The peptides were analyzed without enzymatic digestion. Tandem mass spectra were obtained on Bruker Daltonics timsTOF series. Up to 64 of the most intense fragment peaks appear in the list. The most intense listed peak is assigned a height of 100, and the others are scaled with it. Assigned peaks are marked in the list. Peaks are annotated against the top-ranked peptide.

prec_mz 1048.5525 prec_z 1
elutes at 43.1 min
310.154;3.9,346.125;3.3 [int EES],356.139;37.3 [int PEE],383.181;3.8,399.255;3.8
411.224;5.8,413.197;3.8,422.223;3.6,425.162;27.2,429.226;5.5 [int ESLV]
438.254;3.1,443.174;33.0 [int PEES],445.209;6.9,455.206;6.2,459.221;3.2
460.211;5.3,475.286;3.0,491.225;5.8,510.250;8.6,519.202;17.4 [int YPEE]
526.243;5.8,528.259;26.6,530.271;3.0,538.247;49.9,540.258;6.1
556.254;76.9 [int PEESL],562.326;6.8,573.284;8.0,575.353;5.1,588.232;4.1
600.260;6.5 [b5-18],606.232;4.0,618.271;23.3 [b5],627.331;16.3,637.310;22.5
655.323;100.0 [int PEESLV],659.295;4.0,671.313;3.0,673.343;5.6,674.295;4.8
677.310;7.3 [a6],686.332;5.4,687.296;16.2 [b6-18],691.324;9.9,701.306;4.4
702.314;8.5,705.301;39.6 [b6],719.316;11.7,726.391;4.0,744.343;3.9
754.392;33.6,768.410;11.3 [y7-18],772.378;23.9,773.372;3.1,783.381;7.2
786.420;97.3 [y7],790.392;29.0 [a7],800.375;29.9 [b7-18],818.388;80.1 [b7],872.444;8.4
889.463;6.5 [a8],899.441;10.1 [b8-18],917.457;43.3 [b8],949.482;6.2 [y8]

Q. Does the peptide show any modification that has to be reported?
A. No modifications to list.

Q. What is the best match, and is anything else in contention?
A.
#1 VYPEESLVI: very high